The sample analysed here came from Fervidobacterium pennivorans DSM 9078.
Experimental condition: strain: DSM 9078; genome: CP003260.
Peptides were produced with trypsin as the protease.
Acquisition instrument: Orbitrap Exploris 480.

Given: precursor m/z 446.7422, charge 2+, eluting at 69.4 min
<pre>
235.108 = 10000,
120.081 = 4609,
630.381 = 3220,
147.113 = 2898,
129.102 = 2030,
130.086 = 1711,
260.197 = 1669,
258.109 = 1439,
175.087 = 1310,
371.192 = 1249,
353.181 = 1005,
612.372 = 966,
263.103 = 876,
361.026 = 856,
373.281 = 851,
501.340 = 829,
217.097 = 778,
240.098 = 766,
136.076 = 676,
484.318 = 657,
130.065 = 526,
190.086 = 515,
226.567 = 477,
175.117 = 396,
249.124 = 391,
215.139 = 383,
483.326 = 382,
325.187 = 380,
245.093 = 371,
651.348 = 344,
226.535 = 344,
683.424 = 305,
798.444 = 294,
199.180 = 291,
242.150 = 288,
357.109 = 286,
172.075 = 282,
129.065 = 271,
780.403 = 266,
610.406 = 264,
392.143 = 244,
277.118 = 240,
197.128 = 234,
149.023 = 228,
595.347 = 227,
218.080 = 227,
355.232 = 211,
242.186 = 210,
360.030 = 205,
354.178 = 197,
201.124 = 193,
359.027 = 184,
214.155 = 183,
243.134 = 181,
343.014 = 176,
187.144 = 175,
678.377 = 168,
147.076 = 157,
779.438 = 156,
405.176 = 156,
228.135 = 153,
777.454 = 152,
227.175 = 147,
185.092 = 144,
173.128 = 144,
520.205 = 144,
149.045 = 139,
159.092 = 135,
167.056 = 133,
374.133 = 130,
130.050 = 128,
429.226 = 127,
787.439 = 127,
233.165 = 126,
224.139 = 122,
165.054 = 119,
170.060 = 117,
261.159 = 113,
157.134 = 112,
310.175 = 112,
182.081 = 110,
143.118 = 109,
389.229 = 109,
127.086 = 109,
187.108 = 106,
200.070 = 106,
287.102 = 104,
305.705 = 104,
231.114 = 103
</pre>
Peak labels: a2 235.11; imm F 120.08; y5 630.38; y1 147.11; y1-18 129.10; y1-17 130.09; y2 260.20; int(EQ) 258.11; int(EQL) 371.19; int(EQL-18) 353.18; y5-18 612.37; b2 263.10; y3 373.28; y4 501.34; int(EQ-18) 240.10; y4-17 484.32; int(FE-28) 249.12; y4-18 483.33; b2-18 245.09; int(LL-28) 199.18; int(QL) 242.15; b3 392.14; int(FE) 277.12; int(QLL) 355.23; y2-18 242.19; int(QL-28) 214.16; int(FEQ) 405.18; y6 777.45; int(LL) 227.18; b4 520.21; b3-18 374.13; y6(2+) 389.23
Putative peptide: DFEQLLK (confidence 0.99)
Chemical formula: C41H65N9O13
Calculated mass: 891.4702 Da
Intensity explained: 73%
Bonds covered: 6 of 6
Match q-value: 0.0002
Source protein: Diguanylate cyclase (GGDEF) domain-containing protein (Ferpe_1667, H9UDY2)
Species: Fervidobacterium pennivorans
Neutral mass: 891.470 Da
Stretches of unproven order: none